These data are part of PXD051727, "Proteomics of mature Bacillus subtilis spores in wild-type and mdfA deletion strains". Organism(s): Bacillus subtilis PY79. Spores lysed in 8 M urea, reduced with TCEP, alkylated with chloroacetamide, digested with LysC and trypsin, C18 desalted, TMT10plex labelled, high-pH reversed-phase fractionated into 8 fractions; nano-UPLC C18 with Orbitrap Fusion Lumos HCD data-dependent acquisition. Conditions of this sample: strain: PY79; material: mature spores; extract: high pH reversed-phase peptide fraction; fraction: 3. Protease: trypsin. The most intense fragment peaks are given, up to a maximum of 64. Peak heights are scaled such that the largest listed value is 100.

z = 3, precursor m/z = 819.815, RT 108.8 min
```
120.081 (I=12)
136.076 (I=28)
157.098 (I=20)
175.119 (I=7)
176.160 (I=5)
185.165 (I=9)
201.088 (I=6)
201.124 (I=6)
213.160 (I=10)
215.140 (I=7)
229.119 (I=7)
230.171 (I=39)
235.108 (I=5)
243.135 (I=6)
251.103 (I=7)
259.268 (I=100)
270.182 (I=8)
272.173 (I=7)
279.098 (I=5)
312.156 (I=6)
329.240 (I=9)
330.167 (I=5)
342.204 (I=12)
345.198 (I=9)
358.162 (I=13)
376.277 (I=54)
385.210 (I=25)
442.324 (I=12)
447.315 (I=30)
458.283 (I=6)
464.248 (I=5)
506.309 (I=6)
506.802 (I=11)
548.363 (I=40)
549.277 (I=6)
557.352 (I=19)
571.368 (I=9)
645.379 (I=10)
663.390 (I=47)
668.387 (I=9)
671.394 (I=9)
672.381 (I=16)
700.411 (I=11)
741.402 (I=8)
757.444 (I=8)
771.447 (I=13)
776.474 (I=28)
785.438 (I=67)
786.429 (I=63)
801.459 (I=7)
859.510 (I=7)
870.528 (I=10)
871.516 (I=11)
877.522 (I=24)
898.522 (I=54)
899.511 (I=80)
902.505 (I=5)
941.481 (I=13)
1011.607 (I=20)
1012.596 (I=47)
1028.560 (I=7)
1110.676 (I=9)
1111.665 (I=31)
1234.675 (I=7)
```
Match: (+229.16)-VIDNNIIVLEDLTLDTAK(+229.16)
Certainty: confident, 99%
Not ruled out: none found
Calculated mass: 2456.4144 Da
Matched intensity: 45%
Source protein: Large ribosomal subunit protein uL4 (rplD, P42921)
Location: 118-135
Stretches of unproven order: E10-L12
Ion assignments: y1 at 376.277; y2 at 447.315; y3 at 548.363; y4 at 663.390; y5 at 776.474; y6 at 877.522; y9 at 1234.675; b1 at 329.240; b2 at 442.324; b3 at 557.352; b4 at 671.394; b5 at 785.438; b6 at 898.522; b7 at 1011.607; b8 at 1110.676; y4-H2O at 645.379; y6-H2O at 859.510; a5 at 757.444; a6 at 870.528; internal DLT-H2O at 312.156; internal DLT at 330.167; internal VLE at 342.204; internal LED at 358.162; intact tag at 230.171